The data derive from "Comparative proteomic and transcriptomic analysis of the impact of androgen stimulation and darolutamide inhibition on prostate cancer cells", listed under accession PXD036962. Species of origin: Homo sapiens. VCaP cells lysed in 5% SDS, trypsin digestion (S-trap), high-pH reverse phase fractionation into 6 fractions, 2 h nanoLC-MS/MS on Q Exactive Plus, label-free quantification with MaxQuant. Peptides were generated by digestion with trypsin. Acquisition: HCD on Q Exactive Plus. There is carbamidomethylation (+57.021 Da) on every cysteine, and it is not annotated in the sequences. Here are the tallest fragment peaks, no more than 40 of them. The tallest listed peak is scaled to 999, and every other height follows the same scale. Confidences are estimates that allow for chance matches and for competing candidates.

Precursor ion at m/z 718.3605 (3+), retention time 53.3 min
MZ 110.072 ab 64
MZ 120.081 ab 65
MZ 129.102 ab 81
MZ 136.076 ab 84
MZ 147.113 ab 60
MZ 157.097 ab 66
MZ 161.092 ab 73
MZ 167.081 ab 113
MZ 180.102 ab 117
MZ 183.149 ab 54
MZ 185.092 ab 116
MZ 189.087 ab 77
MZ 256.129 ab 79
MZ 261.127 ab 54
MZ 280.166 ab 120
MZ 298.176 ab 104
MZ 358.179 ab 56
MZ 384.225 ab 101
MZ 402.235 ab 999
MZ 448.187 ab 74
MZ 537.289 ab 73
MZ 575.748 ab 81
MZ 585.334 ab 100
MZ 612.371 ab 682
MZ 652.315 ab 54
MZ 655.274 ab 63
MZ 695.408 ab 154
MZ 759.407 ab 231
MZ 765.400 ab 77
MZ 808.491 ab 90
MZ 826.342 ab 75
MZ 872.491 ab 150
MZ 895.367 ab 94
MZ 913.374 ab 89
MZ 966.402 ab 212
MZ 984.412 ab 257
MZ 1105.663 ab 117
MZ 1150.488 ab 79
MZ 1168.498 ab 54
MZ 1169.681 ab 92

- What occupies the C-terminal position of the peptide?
  Lysine, K.

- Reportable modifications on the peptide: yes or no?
  Yes, the following: oxidation on M15.

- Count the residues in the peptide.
  Residue count: 21.

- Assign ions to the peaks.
  110.072,imm(H)
129.102,y1-H2O
147.113,y1
157.097,int(PS-CO)
161.092,a2
167.081,int(PS-H2O)
185.092,int(PS)
189.087,b2
256.129,int(SAP)
261.127,int(LM[Oxidation])
298.176,y6-NH3^2
358.179,int(LM[Oxidation]P)
384.225,y4-H2O
402.235,y4
448.187,b9-H2O^2
575.748,b12-H2O^2
585.334,y11^2
612.371,y6
655.274,b6
695.408,y7-CH4SO
759.407,y7
808.491,y8-CH4SO
826.342,b8
872.491,y8
895.367,b9-H2O
913.374,b9
966.402,b10-H2O
984.412,b10
1105.663,y11-CH4SO
1150.488,b12-H2O
1168.498,b12

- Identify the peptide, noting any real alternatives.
  TSNSQHGNSAPSLLM[Oxidation]PLPGTK
How sure: 0.99
Close rivals: none

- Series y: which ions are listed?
  y1, y4, y6, y7, y8 and y11.

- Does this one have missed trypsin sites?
  Zero.

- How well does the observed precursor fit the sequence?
  +0.7 ppm, based on a calculated m/z of 718.3600.